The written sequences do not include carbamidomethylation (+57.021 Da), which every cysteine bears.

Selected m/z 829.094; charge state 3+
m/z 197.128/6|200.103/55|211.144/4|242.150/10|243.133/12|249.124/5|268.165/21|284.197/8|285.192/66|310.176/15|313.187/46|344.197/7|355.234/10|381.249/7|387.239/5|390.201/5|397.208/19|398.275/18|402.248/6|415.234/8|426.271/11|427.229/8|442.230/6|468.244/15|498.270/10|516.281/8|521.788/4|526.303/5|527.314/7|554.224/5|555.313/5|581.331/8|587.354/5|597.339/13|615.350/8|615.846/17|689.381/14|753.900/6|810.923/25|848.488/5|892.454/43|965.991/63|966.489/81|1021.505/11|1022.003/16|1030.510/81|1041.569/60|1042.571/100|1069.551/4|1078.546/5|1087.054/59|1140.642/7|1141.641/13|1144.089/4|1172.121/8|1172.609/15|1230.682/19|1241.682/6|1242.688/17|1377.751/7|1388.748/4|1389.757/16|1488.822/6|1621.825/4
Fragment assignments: 310.18: y2, 397.21: y3, 468.24: y4, 581.33: y5, 848.49: y8, 1230.68: y11, 615.85: y11²⁺, 1377.75: y12, 689.38: y12²⁺, 753.90: y13²⁺, 810.92: y14²⁺, 892.45: y15²⁺, 965.99: y16²⁺, 1030.51: y17²⁺, 1087.05: y18²⁺, 200.10: b3, 313.19: b4, 426.27: b5, 555.31: b6, 1021.51: y17-H2O²⁺, 1022.00: y17-NH3²⁺, 1078.55: y18-NH3²⁺, 285.19: a4, 398.28: a5, 242.15: int(AGL), 243.13: int(LE), 284.20: int(GLL), 355.23: int(AGLL), 381.25: int(PAVI), 390.20: int(LEF), 554.22: int(EFYN), 966.49: y16²⁺ M+1
Top candidate: AAGLLEFYNEFPERPAVIASYK
Posterior probability: 99%
Alternative assignments: none in contention
PTMs: none | Theoretical neutral mass: 2484.2689 Da | Protein match: Deltamethrin resistance protein prag01 domain-containing protein (PSYICH_LOCUS4115, A0A9P0CMH2) | Location: 75-96
Likely also present: APVFTVPLSNIDNLR (2+), giving 268.17: b3, 402.25: y3, 415.23: b4, 516.28: b5, 615.35: b6, 1041.57: y9, 1140.64: y10, 1241.68: y11, 1388.75: y12

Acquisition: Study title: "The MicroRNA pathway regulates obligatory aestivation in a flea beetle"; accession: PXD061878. Sample origin: Psylliodes chrysocephalus. Conditions of this sample: material: whole body, adult females (pool of 4). Cleaved with trypsin. Instrument used: Q Exactive. Fragmentation used: HCD.